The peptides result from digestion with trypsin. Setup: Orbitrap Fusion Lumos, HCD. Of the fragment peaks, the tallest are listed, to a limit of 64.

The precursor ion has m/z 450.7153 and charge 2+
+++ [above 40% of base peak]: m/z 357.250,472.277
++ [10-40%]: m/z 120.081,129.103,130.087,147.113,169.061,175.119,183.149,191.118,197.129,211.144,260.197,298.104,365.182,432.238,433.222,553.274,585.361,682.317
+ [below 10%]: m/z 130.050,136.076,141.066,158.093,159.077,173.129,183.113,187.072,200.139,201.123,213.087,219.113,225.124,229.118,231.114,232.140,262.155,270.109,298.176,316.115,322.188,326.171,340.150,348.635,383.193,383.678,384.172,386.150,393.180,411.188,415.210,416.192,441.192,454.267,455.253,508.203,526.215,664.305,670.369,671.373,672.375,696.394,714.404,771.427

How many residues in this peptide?
Length: 8 residues.

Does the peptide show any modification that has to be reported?
The answer is no.

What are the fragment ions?
120.081 [F immonium], 136.076 [Y immonium], 158.093 [y1-NH3], 175.119 [y1], 191.118 [a2], 219.113 [b2], 232.140 [y2], 553.274 [y5], 664.305 [y6-H2O], 682.317 [y6]

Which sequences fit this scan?
- AFEGYTGR (confidence 95%)
Likely interfering peptide: EGEIDPIK (2+, m/z 450.74): 147.113 [y1], 187.072 [b2], 260.197 [y2], 316.115 [b3], 357.250 [y3], 472.277 [y4], 585.361 [y5], 714.404 [y6], 771.427 [y7]